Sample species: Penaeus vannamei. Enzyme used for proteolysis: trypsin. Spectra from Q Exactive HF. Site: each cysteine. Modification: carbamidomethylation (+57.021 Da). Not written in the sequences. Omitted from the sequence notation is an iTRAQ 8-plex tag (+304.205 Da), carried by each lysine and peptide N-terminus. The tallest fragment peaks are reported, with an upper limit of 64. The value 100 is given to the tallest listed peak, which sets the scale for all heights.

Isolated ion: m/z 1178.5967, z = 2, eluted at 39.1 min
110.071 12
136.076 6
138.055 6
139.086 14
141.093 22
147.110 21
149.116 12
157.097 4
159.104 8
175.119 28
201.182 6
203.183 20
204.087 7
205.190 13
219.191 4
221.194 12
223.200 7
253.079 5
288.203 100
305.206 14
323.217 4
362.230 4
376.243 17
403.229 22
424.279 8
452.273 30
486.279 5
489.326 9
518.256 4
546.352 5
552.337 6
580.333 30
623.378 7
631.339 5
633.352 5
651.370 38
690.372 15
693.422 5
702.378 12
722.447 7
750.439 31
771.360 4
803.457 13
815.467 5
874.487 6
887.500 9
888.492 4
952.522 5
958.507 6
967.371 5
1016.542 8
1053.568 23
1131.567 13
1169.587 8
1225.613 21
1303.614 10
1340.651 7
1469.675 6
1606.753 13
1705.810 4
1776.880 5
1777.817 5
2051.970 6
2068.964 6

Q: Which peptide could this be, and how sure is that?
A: FQAVHEDGDTHIALDDIR
Assignment confidence: 99%
Runners-up: none

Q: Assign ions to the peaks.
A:
288.203 → y2+
651.370 → b3+
750.439 → b4+
580.333 → b2+
452.273 → b1+
175.119 → y1+
1053.568 → y9+
403.229 → y3+
1225.613 → y11+
1606.753 → y14+
1131.567 → b7+
110.071 → imm. H
702.378 → y6+
1303.614 → b9+
887.500 → b5+
424.279 → a1+
1169.587 → precursor-H2O++
1016.542 → b6+
1340.651 → y12+
623.378 → a3+
722.447 → a4+
1469.675 → y13+
2051.970 → b16-NH3+
552.337 → a2+
2068.964 → b16+
1776.880 → y16+
815.467 → y7+
952.522 → y8+
631.339 → y5+
518.256 → y4+
1705.810 → y15+
771.360 → b11++